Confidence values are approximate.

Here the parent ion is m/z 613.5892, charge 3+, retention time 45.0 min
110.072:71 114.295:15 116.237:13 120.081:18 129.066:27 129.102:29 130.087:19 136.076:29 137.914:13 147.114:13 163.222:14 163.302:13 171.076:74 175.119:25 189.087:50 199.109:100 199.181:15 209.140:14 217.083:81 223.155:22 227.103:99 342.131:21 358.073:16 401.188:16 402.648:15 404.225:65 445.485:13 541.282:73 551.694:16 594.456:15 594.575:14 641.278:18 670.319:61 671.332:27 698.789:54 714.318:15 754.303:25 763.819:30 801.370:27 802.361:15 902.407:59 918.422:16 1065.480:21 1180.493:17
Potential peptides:
#1 TDPEN[+0.9840]TDYTMEHGATR | high
Theoretical neutral mass: 1837.7425 Da
Precursor mass error: +1.8 ppm
Source protein: Splicing factor YJU2 (YJU2, Q9BW85)
Protein positions: 91-106
Taxon: Homo sapiens
Precursor neutral mass: 1837.746 Da
Order not shown by the fragments: T1-D2, P3-E4, G13-T15
Fragment matches:
110.072	imm H
129.066	internal GA
136.076	imm Y
175.119	y1
189.087	a2
199.109	internal PE-CO
217.083	b2
227.103	internal PE
342.131	internal DPE
401.188	y7++
404.225	y4
541.282	y5
641.278	y11++
670.319	y6
698.789	y12++
754.303	y13-H2O++
801.370	y7
902.407	y8
1065.480	y9
1180.493	y10

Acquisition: Sample organism: Homo sapiens. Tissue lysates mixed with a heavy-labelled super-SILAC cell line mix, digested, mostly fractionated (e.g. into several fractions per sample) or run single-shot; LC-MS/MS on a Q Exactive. Sample conditions: strain: MCF7; material: cell line. Proteins were proteolysed with trypsin. MS2 fragmentation method: HCD.